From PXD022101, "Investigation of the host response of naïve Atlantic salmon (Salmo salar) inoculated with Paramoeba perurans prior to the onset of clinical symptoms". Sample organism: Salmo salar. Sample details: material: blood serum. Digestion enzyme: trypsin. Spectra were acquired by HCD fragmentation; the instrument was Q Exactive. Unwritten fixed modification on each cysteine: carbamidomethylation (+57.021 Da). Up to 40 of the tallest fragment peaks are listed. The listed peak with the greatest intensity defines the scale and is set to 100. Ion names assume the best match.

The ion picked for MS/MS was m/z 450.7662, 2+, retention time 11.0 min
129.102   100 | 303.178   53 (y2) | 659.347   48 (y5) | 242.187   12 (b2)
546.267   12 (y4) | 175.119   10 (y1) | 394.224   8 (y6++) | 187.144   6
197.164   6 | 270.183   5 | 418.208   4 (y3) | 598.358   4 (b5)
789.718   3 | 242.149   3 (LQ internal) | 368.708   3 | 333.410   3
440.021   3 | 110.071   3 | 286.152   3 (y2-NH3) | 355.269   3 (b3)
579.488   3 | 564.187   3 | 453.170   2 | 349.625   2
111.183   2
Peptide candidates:
1) LKLQDQR | 99%
Modified residues: none
Molecular formula: C38H69N13O12
Calculated monoisotopic mass: 899.5189 Da
Matched intensity: 52%
Backbone bonds with an ion: 6 of 6